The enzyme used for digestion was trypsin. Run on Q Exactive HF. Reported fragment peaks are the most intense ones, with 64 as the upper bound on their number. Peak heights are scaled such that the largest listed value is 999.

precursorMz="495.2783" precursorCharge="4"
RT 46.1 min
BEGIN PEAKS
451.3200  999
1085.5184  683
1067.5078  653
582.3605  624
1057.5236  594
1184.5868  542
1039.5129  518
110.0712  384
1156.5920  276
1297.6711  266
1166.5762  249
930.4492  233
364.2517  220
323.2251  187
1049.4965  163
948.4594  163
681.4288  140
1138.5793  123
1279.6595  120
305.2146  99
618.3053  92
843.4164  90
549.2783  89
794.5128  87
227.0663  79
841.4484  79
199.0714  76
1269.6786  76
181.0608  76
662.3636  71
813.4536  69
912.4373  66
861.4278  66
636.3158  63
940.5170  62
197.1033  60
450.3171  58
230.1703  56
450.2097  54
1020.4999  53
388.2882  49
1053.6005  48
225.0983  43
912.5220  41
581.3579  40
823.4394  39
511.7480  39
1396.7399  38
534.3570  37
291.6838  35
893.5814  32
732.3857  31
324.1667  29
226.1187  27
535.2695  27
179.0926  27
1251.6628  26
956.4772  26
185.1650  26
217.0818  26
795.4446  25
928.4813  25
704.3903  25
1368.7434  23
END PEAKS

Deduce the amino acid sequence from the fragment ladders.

For precursor m/z 495.2783 and charge 4+: neutral mass 1977.084 Da.

y ladder from the C-terminus, baseline water + proton = 19.018:
y1 451.3200: +432.3022 = K(+304.21)
y2 582.3605: +131.0405 = M
y3 681.4288: +99.0683 = V
y4 794.5128: +113.0840 = L/I
y5 893.5814: +99.0686 = V
From the last y ion to the intact peptide (MH+): 1084.51 = a gap, left open

Reading the b ions from the N-terminus, with a proton (1.007) as the start:
b2 549.2783: +548.2710 = a gap consistent with D + E, after taking off the terminal +304.21
b3 636.3158: +87.0375 = S
b5 861.4278: +225.1120 = a gap consistent with P + Q
b6 948.4594: +87.0316 = S
b7 1085.5184: +137.0590 = H
b8 1184.5868: +99.0684 = V
b9 1297.6711: +113.0843 = L/I
b10 1396.7399: +99.0688 = V
Between the last b ion and the whole peptide (MH+ - H2O): 563.34 = a gap consistent with K(+304.21) + M

What the steps support is <548.2710>S<225.1120>SHVLVMK[TMTpro]; they leave the rest open. Each L may be isoleucine.

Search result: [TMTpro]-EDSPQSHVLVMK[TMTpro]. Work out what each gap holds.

[TMTpro]-ED accounts for the 548.2710 gap (calc. 548.277).
PQ accounts for the 225.1120 gap (calc. 225.111).
The peptide's calculated mass is 1977.085 Da.

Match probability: 99%
Identified fragments:
immonium H: 110.0712
internal SH-CO: 197.1033
internal SH: 225.0983
internal PQ: 226.1187
y2(2+): 291.6838
whole tag: 305.2146
internal SHV: 324.1667
internal PQSH: 450.2097
y1: 451.3200
b2: 549.2783
y2: 582.3605
b3-H2O: 618.3053
b3: 636.3158
internal PQSHVL: 662.3636
y3: 681.4288
y4: 794.5128
b5-H2O: 843.4164
b5: 861.4278
y5: 893.5814
b6-H2O: 930.4492
b6: 948.4594
a7: 1057.5236
b7-H2O: 1067.5078
b7: 1085.5184
a8: 1156.5920
b8-H2O: 1166.5762
b8: 1184.5868
a9: 1269.6786
b9-H2O: 1279.6595
b9: 1297.6711
a10: 1368.7434
b10: 1396.7399